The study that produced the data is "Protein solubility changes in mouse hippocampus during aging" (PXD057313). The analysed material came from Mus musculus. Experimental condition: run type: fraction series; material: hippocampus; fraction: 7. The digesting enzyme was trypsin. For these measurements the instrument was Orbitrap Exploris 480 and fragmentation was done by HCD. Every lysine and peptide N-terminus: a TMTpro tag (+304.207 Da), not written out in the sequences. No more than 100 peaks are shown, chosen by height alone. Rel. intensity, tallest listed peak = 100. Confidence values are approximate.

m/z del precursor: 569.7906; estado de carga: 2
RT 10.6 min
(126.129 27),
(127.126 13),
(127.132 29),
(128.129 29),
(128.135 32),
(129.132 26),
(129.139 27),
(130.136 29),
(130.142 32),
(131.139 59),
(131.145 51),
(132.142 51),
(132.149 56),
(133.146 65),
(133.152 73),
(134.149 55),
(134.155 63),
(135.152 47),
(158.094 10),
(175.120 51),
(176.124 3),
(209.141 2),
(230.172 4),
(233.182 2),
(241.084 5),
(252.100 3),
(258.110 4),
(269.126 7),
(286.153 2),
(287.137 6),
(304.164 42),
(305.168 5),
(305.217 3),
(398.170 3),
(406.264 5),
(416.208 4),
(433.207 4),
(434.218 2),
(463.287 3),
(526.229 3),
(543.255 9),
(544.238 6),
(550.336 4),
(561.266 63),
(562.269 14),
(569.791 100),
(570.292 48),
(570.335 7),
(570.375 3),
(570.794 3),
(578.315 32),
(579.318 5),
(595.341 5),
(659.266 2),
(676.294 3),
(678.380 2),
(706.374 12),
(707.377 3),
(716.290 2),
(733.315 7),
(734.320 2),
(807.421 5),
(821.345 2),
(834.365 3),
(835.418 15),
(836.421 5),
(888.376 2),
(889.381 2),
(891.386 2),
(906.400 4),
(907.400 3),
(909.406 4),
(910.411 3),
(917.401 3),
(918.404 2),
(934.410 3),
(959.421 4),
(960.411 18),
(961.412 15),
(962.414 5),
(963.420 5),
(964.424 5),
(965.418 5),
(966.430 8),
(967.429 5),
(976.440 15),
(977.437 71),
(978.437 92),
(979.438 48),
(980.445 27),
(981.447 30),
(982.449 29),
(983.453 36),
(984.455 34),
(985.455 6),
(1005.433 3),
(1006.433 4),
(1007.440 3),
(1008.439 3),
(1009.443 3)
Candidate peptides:
- TGDQEER - 99%
Modifications: only the fixed ones | Molecular formula: C39[13C]7H76N12[15N]2O19 | Monoisotopic mass: 1137.5587 Da | Error: +7.0 ppm | Matched intensity: 69% | Cleavages seen: 6 of 6 | Organism: Mus musculus | Precursor neutral mass: 1137.567 Da | Stretches of unproven order: none
Assignments: precursor^2+ (569.79) | reporter (133.15) | reporter (133.15) | y4 (561.27) | reporter (134.16) | reporter (131.14) | reporter (132.15) | reporter (134.15) | reporter (131.15) | y1 (175.12) | reporter (132.14) | precursor^2+ isotope (570.29) | reporter (135.15) | y2 (304.16) | b3 (578.32) | reporter (128.14) | reporter (130.14) | reporter (127.13) | reporter (128.13) | reporter (130.14) | reporter (126.13) | reporter (129.14) | reporter (129.13) | b5 (835.42) | y4 isotope (562.27) | reporter (127.13) | b4 (706.37) | y1-17 (158.09) | y4-18 (543.26) | y6 (733.32) | y2-17 (287.14) | y4-17 (544.24) | b1 (406.26) | y2 isotope (305.17) | b3 isotope (579.32) | b5 isotope (836.42) | a5 (807.42) | y3 (433.21) | tag ion (305.22) | y1 isotope (176.12) | b2 (463.29) | precursor^2+ 2nd isotope (570.79) | b4 isotope (707.38) | y5 (676.29) | y5-17 (659.27) | y6 isotope (734.32) | a4 (678.38) | y6-17 (716.29) | y2-18 (286.15)